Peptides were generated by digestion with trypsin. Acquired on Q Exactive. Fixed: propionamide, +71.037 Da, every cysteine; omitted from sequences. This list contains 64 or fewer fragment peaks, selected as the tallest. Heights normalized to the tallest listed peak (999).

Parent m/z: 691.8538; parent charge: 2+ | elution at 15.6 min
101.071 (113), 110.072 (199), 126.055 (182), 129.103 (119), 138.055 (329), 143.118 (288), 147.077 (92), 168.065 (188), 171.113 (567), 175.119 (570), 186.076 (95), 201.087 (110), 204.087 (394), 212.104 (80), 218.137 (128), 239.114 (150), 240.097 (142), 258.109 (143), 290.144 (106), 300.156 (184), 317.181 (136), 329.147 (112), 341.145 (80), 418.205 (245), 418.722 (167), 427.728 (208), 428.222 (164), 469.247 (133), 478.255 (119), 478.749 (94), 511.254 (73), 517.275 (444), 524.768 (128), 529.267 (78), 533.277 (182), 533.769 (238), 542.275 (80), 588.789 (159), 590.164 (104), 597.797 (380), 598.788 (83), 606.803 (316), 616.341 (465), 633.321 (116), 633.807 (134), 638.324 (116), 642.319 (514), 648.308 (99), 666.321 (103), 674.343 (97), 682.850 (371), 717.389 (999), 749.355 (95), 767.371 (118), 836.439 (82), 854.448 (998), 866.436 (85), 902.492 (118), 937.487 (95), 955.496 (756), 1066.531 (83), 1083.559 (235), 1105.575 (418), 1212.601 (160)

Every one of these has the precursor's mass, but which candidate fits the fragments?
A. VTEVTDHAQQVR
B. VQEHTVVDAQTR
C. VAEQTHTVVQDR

C fits best.

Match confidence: 99%
Assigned peaks: 175.119 -> y1, 290.144 -> y2, 418.205 -> y3, 517.275 -> y4, 616.341 -> y5, 717.389 -> y6, 854.448 -> y7, 427.728 -> y7^2, 955.496 -> y8, 478.255 -> y8^2, 1083.559 -> y9, 542.275 -> y9^2, 1212.601 -> y10, 606.803 -> y10^2, 642.319 -> y11^2, 171.113 -> b2, 300.156 -> b3, 529.267 -> b5, 666.321 -> b6, 767.371 -> b7, 866.436 -> b8, 836.439 -> y7-H2O, 418.722 -> y7-H2O^2, 937.487 -> y8-H2O, 469.247 -> y8-H2O^2, 1066.531 -> y9-NH3, 533.277 -> y9-H2O^2, 533.769 -> y9-NH3^2, 597.797 -> y10-H2O^2, 633.321 -> y11-H2O^2, 633.807 -> y11-NH3^2, 511.254 -> b5-H2O, 648.308 -> b6-H2O, 749.355 -> b7-H2O, 143.118 -> a2, 638.324 -> a6, 682.850 -> prec-H2O^2, 201.087 -> int. AE, 239.114 -> int. TH, 240.097 -> int. EQ-H2O, 258.109 -> int. EQ, 329.147 -> int. AEQ, 101.071 -> Q immonium, 110.072 -> H immonium